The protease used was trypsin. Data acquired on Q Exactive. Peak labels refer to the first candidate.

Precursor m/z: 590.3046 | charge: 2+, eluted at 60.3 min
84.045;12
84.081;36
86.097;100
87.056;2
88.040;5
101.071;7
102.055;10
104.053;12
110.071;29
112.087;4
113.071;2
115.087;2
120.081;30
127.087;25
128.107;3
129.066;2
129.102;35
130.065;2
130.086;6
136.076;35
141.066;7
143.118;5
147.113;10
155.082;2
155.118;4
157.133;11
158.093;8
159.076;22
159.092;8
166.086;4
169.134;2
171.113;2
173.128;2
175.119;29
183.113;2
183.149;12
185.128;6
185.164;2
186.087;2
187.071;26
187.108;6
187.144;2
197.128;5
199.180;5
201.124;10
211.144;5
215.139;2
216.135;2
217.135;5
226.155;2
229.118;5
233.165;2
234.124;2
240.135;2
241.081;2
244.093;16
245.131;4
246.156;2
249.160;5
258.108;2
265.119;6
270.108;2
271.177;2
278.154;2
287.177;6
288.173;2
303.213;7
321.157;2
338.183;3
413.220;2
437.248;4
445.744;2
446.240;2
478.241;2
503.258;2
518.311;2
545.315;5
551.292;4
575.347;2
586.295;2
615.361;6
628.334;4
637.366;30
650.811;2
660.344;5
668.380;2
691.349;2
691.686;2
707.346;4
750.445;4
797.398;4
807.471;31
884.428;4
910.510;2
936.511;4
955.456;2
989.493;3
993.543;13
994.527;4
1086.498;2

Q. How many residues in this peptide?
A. 11 residues in total.

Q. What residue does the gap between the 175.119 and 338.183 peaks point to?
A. A difference of 163.064 is observed; it matches tyrosine (Y), residue mass 163.063.

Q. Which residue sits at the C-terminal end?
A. Arginine, symbol R.

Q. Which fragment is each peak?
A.
  175.119 y1 +R
  338.183 y2 +Y
  437.248 y3 +V
  637.366 y5 +SL
  750.445 y6 +I
  807.471 y7 +G
  936.511 y8 +E
  993.543 y9 +G
  187.071 b2 +DA
  244.093 b3 +G
  158.093 y1-NH3
  321.157 y2-NH3
  88.040 a1
  159.076 a2
  101.071 int AG-CO
  129.066 int AG
  143.118 int GI-CO
  171.113 int GI
  173.128 int IS-CO
  183.113 int IS-H2O
  201.124 int IS
  258.108 int AGE
  84.045 Imm-E-H2O
  86.097 Imm-L/I
  102.055 Imm-E
  112.087 Imm-R-NH3
  136.076 Imm-Y

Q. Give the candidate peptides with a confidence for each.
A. DAGEGISLVYR (confidence 0.99)

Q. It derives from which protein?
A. AB hydrolase-1 domain-containing protein (DPMN_151802, A0A9D4FJ73), residues 69 to 79.

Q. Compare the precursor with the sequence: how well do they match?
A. A theoretical m/z of 590.3039 puts the error at +1.3 ppm.

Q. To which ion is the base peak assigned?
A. The signal at m/z 86.097 is annotated Imm-L/I: the immonium ion of leucine or isoleucine.

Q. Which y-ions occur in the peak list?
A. y1, y2, y3, y5, y6, y7, y8 and y9.